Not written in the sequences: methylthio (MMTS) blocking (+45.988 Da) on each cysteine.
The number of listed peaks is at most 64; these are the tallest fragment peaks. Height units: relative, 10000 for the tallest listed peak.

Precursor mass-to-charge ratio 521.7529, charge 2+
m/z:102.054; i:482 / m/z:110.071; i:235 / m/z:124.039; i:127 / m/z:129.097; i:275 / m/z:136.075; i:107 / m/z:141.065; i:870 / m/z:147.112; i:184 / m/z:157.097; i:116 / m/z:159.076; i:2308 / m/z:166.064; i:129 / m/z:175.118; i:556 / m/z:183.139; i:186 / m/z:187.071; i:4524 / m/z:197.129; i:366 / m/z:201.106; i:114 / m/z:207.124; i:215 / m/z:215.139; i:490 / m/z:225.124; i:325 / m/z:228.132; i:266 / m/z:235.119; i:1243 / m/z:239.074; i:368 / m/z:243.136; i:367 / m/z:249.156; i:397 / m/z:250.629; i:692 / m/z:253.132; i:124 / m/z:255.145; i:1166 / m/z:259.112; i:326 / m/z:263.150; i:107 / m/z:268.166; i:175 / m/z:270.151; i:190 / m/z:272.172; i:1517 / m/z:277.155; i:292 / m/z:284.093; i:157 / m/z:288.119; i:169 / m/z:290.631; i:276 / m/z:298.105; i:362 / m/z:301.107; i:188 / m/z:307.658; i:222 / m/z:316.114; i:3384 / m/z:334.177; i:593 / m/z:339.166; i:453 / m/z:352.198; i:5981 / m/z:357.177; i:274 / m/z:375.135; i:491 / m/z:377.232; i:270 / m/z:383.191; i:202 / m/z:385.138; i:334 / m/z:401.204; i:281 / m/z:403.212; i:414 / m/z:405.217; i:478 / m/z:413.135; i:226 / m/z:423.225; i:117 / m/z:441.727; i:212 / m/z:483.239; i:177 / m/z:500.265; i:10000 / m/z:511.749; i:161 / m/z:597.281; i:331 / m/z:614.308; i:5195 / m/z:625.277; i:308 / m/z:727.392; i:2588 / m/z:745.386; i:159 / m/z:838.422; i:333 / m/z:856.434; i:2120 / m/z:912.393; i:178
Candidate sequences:
#1 GEELNPMPR, 0.99
Chemical formula: C43H71N13O15S; Calculated monoisotopic mass: 1041.4913 Da; Precursor error: -0.1 ppm; Intensity explained: 69%; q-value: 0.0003; Source protein: PHA domain (php-1, G3C8V5); Position in protein: 188-196; Neutral mass: 1041.491 Da; Residues whose order the peaks leave open: G1-E2
Assigned peaks:
ion	m/z
Imm-E	102.054
a2	159.076
y1	175.118
b2	187.071
EL-CO internal	215.139
EL-H2O internal	225.124
LN internal	228.132
EL internal	243.136
y2-NH3	255.145
y2	272.172
a3	288.119
b3-H2O	298.105
y5 2+	307.658
b3	316.114
ELN-H2O internal	339.166
ELN internal	357.177
y3	403.212
y4-NH3	483.239
y4	500.265
y5-NH3	597.281
y5	614.308
y6	727.392
y7-H2O	838.422
y7	856.434

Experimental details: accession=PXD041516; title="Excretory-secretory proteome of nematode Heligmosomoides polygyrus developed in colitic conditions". The sample material stems from Heligmosomoides polygyrus bakeri. Experimental condition: material: excretory-secretory products; time: L4 stage (6 days post infection). The enzyme used for digestion was trypsin. Analysis was carried out on LTQ Orbitrap Elite.